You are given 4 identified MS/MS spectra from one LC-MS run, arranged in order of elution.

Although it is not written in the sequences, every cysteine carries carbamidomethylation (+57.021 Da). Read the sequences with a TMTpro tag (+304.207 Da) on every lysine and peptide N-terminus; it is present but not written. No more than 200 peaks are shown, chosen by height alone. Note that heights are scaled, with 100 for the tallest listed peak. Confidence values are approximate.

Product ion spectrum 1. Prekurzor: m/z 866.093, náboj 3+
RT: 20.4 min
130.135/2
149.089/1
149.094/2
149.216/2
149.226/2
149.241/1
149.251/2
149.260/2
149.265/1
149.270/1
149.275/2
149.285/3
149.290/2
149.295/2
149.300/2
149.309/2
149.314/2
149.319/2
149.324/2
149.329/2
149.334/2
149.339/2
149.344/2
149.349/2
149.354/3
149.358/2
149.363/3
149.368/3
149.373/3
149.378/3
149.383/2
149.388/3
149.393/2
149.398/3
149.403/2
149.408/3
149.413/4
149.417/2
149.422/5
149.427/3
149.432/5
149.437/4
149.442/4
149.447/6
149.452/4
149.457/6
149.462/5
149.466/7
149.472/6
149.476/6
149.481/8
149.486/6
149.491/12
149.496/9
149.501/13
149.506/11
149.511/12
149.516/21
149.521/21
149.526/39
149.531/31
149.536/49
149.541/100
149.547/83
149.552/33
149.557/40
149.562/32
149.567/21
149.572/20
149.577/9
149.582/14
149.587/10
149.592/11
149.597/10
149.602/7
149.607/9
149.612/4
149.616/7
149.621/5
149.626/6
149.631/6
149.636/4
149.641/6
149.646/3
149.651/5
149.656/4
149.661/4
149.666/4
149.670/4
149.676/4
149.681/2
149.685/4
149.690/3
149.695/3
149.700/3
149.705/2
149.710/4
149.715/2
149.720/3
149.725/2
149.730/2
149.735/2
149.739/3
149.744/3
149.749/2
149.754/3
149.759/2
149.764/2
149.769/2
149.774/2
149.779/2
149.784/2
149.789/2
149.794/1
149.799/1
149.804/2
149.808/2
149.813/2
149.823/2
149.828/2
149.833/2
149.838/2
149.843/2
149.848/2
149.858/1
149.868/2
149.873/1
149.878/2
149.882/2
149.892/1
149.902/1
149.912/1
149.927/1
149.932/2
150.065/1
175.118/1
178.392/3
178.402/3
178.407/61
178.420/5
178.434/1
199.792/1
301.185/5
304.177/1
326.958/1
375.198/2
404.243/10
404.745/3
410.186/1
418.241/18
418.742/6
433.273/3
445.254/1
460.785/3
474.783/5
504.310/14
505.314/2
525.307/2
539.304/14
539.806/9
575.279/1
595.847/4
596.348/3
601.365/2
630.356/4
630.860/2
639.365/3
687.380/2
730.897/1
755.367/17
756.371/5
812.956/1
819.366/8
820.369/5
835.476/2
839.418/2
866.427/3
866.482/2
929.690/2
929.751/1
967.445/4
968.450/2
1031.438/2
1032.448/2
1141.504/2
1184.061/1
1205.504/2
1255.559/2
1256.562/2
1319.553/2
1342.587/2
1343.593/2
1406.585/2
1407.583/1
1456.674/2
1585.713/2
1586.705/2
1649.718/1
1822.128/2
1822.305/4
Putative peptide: QAPPHIELSNSSPDPM[Oxidation]AEAER
Match confidence: fairly high
Mods: oxidation on M16; Formula: C103[13C]7H175N29[15N]2O39S; Calculated monoisotopic mass: 2595.2560 Da; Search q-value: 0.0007; Protein's organism: Homo sapiens
Fragment ions: reporter ion (130.14); y1 (175.12); y3 (375.20); y7++ (410.19); b5++ (418.24); b5++ iso1 (418.74); b1 (433.27); b6++ (474.78); b2 (504.31); b2 iso1 (505.31); b7++ (539.30); b7++ iso1 (539.81); y5 (575.28); b8++ (595.85); b8++ iso1 (596.35); b3 (601.37); b9-H2O++ (630.36); b9-H2O++ iso1 (630.86); b9++ (639.37); b10-H2O++ (687.38); b11-H2O++ (730.90); y7-CH4SO (755.37); y7-CH4SO iso1 (756.37); y7 (819.37); y7 iso1 (820.37); b5 (835.48); y9-CH4SO (967.45); y9-CH4SO iso1 (968.45); y9 (1031.44); y9 iso1 (1032.45); y11 (1205.50); y12-CH4SO (1255.56); y12-CH4SO iso1 (1256.56); y12 (1319.55); y13-CH4SO (1342.59); y13-CH4SO iso1 (1343.59); y13 (1406.59); y13 iso1 (1407.58)

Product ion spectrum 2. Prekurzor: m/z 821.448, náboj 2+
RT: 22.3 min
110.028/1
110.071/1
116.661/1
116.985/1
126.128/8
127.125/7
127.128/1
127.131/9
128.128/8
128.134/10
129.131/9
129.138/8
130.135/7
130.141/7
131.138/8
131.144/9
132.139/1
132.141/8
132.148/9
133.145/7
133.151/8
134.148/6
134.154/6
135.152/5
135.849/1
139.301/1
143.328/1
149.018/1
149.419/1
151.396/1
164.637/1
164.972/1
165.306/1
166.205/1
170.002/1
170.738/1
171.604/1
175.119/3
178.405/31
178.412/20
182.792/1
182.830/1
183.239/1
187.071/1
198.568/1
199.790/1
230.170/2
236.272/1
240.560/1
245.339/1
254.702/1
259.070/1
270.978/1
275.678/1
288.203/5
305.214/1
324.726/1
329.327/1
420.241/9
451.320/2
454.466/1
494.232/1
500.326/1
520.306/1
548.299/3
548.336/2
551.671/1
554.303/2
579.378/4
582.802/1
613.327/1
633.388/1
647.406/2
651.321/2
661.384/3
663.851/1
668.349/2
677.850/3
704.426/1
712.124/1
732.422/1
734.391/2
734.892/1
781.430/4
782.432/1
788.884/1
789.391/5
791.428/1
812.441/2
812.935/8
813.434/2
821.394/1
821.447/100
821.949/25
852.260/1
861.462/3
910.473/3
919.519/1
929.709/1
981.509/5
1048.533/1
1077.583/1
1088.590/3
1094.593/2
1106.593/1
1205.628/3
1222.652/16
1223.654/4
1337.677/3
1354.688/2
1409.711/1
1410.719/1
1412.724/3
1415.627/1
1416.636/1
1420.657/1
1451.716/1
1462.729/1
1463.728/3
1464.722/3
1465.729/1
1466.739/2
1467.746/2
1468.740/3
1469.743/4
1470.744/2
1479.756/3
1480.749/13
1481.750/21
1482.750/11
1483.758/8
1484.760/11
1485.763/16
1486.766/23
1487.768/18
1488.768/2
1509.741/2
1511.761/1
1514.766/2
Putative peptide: DQIAELNHELR
Match confidence: high
Mods: only the fixed ones; Formula: C64[13C]7H117N19[15N]2O23; Calculated monoisotopic mass: 1640.8807 Da; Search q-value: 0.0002; Protein's organism: Homo sapiens
Fragment ions: imm H (110.07); reporter ion (126.13); reporter ion (127.13); reporter ion (127.13); reporter ion (127.13); reporter ion (128.13); reporter ion (128.13); reporter ion (129.13); reporter ion (129.14); reporter ion (130.14); reporter ion (130.14); reporter ion (131.14); reporter ion (131.14); reporter ion (132.14); reporter ion (132.14); reporter ion (132.15); reporter ion (133.15); reporter ion (133.15); reporter ion (134.15); reporter ion (134.15); reporter ion (135.15); y1 (175.12); y2 (288.20); cleaved tag (305.21); b1 (420.24); int ELNH (494.23); a2 (520.31); b2 (548.30); y4 (554.30); b8++ (613.33); a3 (633.39); y5-NH3 (651.32); b3 (661.38); y5 (668.35); b9++ (677.85); a4 (704.43); b4 (732.42); b10++ (734.39); b10++ iso1 (734.89); y6 (781.43); y6 iso1 (782.43); parent-H2O++ (812.44); parent-NH3++ (812.94); parent-NH3++ iso1 (813.43); parent++ (821.45); parent++ iso1 (821.95); b5 (861.46); y7 (910.47); y8 (981.51); b7 (1088.59); y9 (1094.59); y10-NH3 (1205.63); y10 (1222.65); y10 iso1 (1223.65); b9 (1354.69)

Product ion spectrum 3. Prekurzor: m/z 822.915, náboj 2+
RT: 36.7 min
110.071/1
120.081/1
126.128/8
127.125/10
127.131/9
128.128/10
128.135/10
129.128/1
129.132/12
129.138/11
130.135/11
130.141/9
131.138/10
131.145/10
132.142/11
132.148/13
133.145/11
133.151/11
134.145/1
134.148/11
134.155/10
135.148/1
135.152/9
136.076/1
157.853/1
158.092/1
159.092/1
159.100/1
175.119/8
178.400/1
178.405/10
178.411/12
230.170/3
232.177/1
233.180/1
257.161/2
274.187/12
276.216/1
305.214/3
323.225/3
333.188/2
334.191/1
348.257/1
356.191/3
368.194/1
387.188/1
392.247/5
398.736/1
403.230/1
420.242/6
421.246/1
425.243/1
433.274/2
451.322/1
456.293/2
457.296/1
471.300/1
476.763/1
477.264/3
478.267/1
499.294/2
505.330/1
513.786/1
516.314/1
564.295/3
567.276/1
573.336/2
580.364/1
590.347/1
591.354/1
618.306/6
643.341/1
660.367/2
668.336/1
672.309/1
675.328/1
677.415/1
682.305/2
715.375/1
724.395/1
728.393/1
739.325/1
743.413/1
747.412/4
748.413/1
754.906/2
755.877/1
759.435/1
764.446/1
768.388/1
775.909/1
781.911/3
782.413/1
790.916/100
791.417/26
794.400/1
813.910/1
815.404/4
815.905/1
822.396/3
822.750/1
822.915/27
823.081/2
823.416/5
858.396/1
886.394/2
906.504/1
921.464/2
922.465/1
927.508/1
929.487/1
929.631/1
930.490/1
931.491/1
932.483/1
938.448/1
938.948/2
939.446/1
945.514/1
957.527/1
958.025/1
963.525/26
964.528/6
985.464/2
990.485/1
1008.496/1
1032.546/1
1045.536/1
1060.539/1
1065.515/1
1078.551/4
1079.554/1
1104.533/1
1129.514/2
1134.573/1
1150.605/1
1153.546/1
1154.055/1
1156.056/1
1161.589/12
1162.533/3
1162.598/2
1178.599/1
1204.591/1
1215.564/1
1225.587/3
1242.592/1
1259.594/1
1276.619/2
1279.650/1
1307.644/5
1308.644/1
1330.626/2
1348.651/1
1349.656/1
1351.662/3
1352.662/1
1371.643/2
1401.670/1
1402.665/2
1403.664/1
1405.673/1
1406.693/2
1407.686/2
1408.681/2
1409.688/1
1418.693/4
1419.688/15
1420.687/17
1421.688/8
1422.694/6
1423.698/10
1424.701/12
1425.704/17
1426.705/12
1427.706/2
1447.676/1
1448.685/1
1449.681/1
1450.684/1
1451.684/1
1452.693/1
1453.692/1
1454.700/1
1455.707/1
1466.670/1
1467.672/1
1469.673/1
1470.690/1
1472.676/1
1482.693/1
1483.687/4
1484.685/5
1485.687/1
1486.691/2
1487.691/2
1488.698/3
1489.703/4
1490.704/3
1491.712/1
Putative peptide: DM[Oxidation]DGFVSGLEVR
Match confidence: high
Mods: oxidation on M2; Formula: C64[13C]7H114N16[15N]2O24S; Calculated monoisotopic mass: 1643.8150 Da; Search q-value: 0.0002; Protein's organism: Homo sapiens
Fragment ions: imm F (120.08); reporter ion (126.13); reporter ion (127.13); reporter ion (127.13); reporter ion (128.13); reporter ion (128.14); reporter ion (129.13); reporter ion (129.13); reporter ion (129.14); reporter ion (130.14); reporter ion (130.14); reporter ion (131.14); reporter ion (131.15); reporter ion (132.14); reporter ion (132.15); reporter ion (133.15); reporter ion (133.15); reporter ion (134.15); reporter ion (134.15); reporter ion (134.16); reporter ion (135.15); reporter ion (135.15); y1-NH3 (158.09); y1 (175.12); y2-NH3 (257.16); y2 (274.19); cleaved tag (305.21); int SGLE (387.19); a1 (392.25); y3 (403.23); b1 (420.24); b1 iso1 (421.25); y4 (516.31); b2 (567.28); y5 (573.34); b3-CH4SO (618.31); y6-NH3 (643.34); y6 (660.37); b4-CH4SO (675.33); b3 (682.31); b4 (739.33); y7 (759.44); parent-CH4SO++ (790.92); parent-CH4SO++ iso1 (791.42); parent-H2O++ (813.91); b5-CH4SO (822.40); parent++ (822.92); parent++ iso1 (823.42); a5 (858.40); b5 (886.39); y8 (906.50); b6-CH4SO (921.46); b6-CH4SO iso1 (922.47); y9-H2O (945.51); y9 (963.53); y9 iso1 (964.53); b6 (985.46); b7-CH4SO (1008.50); y10-H2O (1060.54); b8-CH4SO (1065.52); y10 (1078.55); y10 iso1 (1079.55); b8 (1129.51); y11-CH4SO (1161.59); y11-CH4SO iso1 (1162.60); b9-CH4SO (1178.60); y11 (1225.59); b9 (1242.59); b10-CH4SO (1307.64); b10-CH4SO iso1 (1308.64); b10 (1371.64)

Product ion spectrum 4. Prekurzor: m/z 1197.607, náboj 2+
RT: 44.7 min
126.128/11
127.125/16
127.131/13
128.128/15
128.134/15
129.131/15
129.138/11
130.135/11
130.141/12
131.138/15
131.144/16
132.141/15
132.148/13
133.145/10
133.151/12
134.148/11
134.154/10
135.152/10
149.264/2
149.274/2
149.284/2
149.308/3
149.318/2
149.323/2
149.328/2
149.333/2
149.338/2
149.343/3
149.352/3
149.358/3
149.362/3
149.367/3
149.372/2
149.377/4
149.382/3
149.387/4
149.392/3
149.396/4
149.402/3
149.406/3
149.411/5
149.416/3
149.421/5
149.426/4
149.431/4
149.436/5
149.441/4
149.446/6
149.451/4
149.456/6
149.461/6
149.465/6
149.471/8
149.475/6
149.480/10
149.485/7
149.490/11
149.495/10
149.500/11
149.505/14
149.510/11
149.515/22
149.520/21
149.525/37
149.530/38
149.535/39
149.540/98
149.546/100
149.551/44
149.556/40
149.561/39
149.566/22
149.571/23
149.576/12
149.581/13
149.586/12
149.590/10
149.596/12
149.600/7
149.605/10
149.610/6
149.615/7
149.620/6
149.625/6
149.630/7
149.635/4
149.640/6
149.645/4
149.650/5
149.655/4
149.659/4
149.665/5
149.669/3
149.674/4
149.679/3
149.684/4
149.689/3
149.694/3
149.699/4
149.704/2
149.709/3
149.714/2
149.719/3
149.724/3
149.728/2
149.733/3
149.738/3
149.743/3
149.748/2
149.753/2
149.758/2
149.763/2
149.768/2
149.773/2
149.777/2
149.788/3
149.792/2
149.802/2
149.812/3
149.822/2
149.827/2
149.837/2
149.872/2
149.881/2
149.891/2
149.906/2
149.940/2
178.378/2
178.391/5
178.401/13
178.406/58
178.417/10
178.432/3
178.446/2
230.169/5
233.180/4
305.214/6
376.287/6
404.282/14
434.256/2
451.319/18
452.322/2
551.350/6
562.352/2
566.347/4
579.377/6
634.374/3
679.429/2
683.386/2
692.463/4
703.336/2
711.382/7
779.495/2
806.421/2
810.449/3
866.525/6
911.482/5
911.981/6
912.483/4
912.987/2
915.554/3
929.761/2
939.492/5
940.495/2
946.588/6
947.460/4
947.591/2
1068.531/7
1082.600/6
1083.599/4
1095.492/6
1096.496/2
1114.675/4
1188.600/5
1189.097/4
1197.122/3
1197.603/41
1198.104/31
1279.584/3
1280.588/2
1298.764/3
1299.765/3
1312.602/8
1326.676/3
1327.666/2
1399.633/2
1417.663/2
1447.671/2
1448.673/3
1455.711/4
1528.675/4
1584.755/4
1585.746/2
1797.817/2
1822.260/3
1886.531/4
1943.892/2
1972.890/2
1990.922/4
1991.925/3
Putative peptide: VFCVEEEDSESSLQK
Match confidence: fairly high
Mods: only the fixed ones; Formula: C90[13C]14H166N20[15N]4O37S; Calculated monoisotopic mass: 2393.1918 Da; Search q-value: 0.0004; Protein's organism: Homo sapiens
Fragment ions: reporter ion (126.13); reporter ion (127.13); reporter ion (127.13); reporter ion (128.13); reporter ion (128.13); reporter ion (129.13); reporter ion (129.14); reporter ion (130.14); reporter ion (130.14); reporter ion (131.14); reporter ion (131.14); reporter ion (132.14); reporter ion (132.15); reporter ion (133.15); reporter ion (133.15); reporter ion (134.15); reporter ion (134.15); reporter ion (135.15); cleaved tag (305.21); a1 (376.29); b1 (404.28); y1 (451.32); y1 iso1 (452.32); b2 (551.35); y2-NH3 (562.35); y2 (579.38); a3 (683.39); y3 (692.46); b3 (711.38); y4 (779.50); b4 (810.45); y5 (866.53); b5 (939.49); b5 iso1 (940.50); b6 (1068.53); y7 (1082.60); y7 iso1 (1083.60); parent-H2O++ (1188.60); parent-H2O++ iso1 (1189.10); parent++ (1197.60); parent++ iso1 (1198.10); b8 (1312.60); y9 (1326.68); b9 (1399.63); y10 (1455.71); b10 (1528.68); y11 (1584.76); y11 iso1 (1585.75); b13-H2O (1797.82); b14 (1943.89); y14 (1990.92); y14 iso1 (1991.93)

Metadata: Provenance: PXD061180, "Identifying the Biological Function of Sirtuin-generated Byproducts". The sample was sourced from Homo sapiens. HCT116 NP-40 lysates treated 30 min with 1 mM metabolite or water, heated 48-58 °C, soluble fraction pooled, SP3 trypsin/LysC digestion, TMTpro labelling, basic RP fractionation (12 fractions), nanoLC-MS/MS on Orbitrap Fusion Lumos, HCD MS2. Conditions of this sample: strain: HCT116; material: cell lysate; extract: soluble fraction after 48-58 °C heat gradient; multiplexed treatments: water control, O-acetyl-ADP-ribose, ADP-ribose, nicotinamide, NAD, AMP (1 mM each). The digest was prepared with trypsin. Peptides were fragmented with HCD and the spectra were recorded on Orbitrap Fusion Lumos.